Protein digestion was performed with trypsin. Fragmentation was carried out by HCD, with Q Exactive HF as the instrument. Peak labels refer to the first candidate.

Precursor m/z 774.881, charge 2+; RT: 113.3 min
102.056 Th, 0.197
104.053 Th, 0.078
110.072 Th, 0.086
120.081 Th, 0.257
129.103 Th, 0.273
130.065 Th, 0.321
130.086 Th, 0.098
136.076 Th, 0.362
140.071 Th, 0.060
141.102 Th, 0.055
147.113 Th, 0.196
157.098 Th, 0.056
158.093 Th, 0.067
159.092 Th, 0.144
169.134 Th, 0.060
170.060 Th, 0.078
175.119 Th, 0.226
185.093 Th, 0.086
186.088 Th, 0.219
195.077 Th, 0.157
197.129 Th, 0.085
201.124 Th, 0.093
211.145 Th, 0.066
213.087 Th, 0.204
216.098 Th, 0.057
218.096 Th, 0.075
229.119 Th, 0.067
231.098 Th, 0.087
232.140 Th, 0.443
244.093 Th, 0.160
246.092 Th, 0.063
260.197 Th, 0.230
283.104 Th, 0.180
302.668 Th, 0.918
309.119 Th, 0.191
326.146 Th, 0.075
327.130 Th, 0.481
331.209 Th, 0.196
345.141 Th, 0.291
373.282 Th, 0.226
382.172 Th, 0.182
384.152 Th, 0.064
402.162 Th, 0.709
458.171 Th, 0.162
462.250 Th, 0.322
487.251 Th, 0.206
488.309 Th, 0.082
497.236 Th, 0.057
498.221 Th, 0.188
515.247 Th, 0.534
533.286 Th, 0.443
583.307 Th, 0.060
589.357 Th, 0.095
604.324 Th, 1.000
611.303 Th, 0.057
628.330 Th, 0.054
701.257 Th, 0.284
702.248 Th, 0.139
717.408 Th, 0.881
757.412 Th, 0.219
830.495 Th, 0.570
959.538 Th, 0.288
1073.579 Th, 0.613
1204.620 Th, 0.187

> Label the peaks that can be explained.
y(1) +R (175.119), y(2) +G (232.140), y(3) +V (331.209), y(4) +M (462.250), y(5) +A (533.286), y(6) +A (604.324), y(7) +I (717.408), y(8) +L (830.495), y(9) +E (959.538), y(10) +N (1073.579), y(11) +M (1204.620), b(2) +ET (231.098), b(3) +N (345.141), y(1)-NH3 (158.093), b(2)-H2O (213.087), b(3)-H2O (327.130), b(4)-H2O (458.171), b(6)-H2O (701.257), b(6)-NH3 (702.248), a(1) (102.056), internal VG-CO (129.103), internal VG (157.098), internal TN (216.098), internal NM-CO (218.096), internal NE (244.093), internal NM (246.092), imm(M) (104.053)

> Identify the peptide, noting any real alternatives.
ETNMNELIAAMVGR
Reliability: 0.99

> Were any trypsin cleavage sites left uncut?
No missed sites.